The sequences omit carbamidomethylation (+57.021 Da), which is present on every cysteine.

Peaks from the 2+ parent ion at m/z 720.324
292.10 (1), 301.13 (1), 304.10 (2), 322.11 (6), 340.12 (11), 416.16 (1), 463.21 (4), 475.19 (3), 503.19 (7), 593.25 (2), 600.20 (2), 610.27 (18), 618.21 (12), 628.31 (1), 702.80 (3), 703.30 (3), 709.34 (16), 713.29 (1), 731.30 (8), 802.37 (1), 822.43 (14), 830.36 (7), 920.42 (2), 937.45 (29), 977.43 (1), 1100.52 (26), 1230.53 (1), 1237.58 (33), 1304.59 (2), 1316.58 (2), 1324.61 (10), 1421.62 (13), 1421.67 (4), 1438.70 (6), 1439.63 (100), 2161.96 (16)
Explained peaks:
* 463.21 = y3 +QCR
* 610.27 = y4 +F
* 709.34 = y5 +V
* 822.43 = y6 +L
* 937.45 = y7 +D
* 1100.52 = y8 +Y
* 1237.58 = y9 +H
* 1324.61 = y10 +S
* 340.12 = b3 +DSH
* 503.19 = b4 +Y
* 618.21 = b5 +D
* 731.30 = b6 +L
* 830.36 = b7 +V
* 977.43 = b8 +F
* 593.25 = y4-NH3
* 920.42 = y7-NH3
* 322.11 = b3-H2O
* 600.20 = b5-H2O
* 713.29 = b6-H2O
* 475.19 = a4
* 703.30 = a6
* 802.37 = a7
* 1439.63 = precursor
* 301.13 = int HY
* 416.16 = int HYD
Peptide: DSHYDLVFQCR (99%)
Modified residues: only the fixed ones; Theoretical neutral mass: 1438.6299 Da; Matched intensity: 86%; Bonds covered: 8 of 10; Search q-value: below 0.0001; Order not fixed by the main ion series: Q9-R11

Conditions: The peptides result from digestion with trypsin. Acquisition was done on timsTOF Pro.